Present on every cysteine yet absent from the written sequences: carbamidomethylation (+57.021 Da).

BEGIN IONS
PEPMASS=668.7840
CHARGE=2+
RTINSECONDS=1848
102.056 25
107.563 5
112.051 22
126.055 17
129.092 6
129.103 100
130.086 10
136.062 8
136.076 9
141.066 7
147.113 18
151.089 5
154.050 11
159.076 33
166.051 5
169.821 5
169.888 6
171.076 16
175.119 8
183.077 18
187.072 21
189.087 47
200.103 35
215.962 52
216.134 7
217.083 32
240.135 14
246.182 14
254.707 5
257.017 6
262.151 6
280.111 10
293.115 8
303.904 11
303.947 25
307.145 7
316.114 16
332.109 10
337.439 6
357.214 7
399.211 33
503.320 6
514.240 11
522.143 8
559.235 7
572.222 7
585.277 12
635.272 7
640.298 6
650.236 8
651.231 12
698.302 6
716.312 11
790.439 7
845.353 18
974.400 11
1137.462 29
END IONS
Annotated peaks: y1 +R = 175.119 | y2 +S = 262.151 | y3 +H = 399.211 | y4 +N[Deamidated] = 514.240 | y5 +A = 585.277 | y6 +M = 716.312 | y7 +E = 845.353 | y8 +E = 974.400 | y9 +Y = 1137.462 | b2 +AQ = 200.103 | y6-18 = 698.302 | b2-17 = 183.077 | immonium E = 102.056 | immonium Y = 136.076
Assignment: AQYEEMAN[Deamidated]HSR (prob. 0.99)
Chemical formula: C54H81N17O21S | Calculated mass: 1335.5514 Da | Mass error: +1.6 ppm | Bond coverage: 9 of 10 | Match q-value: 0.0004 | From protein: Keratin, type II cytoskeletal 7 (Krt7, Q9DCV7) | Protein positions: 260-270 | Order taken from the database: A1-Q2

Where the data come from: Biological source: Mus musculus. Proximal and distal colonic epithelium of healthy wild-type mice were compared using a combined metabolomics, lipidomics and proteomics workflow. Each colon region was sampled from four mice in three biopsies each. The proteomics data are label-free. Recorded for this sample: genotype: wild type; health: healthy. Digested with trypsin. Precursors were fragmented using HCD; instrument: Q Exactive HF-X.